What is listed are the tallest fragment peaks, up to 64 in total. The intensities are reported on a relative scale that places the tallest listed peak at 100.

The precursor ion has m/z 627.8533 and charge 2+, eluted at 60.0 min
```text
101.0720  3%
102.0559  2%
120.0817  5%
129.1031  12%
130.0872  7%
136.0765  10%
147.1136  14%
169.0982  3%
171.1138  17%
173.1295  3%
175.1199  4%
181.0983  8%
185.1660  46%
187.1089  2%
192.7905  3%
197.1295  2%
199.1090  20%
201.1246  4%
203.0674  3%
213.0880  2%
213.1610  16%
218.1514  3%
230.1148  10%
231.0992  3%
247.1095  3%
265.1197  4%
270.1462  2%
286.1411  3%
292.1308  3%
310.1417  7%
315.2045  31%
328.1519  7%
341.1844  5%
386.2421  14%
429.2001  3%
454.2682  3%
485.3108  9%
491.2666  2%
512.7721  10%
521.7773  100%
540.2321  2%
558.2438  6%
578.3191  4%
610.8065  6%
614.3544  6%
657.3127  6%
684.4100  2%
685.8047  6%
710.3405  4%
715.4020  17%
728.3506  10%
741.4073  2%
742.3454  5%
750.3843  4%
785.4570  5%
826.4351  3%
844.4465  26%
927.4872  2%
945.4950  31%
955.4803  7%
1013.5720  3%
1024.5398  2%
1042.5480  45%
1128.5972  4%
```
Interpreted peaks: 147.1136 y1, 218.1514 y2, 315.2045 y3, 386.2421 y4, 485.3108 y5, 614.3544 y6, 715.4020 y7, 844.4465 y8, 945.4950 y9, 1042.5480 y10, 521.7773 y10^2+, 578.3191 y11^2+, 213.1610 b2, 129.1031 y1-H2O, 130.0872 y1-NH3, 201.1246 y2-NH3, 826.4351 y8-H2O, 927.4872 y9-H2O, 1024.5398 y10-H2O, 512.7721 y10-H2O^2+, 185.1660 a2, 169.0982 internal-AP, 171.1138 internal-VA, 181.0983 internal-PT-H2O, 199.1090 internal-PT, 213.0880 internal-TE-H2O, 231.0992 internal-TE, 310.1417 internal-PTE-H2O, 328.1519 internal-PTE, 429.2001 internal-PTET, 558.2438 internal-PTETE, 657.3127 internal-PTETEV, 102.0559 imm. E
Peptide: VLPTETEVAPAK
Confidence in the match: near certain
Not ruled out: none
PTMs: none
Molecular formula: C56H95N13O19
Error: +4.2 ppm
From protein: Microtubule-associated protein 4 (MAP4, P27816)
Location: 335-346
Species: Homo sapiens
Precursor neutral mass: 1253.692 Da

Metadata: Source species: Homo sapiens. Recorded for this sample: material: saliva; clinical group: healthy; fraction: 1. Fragmentation used: HCD.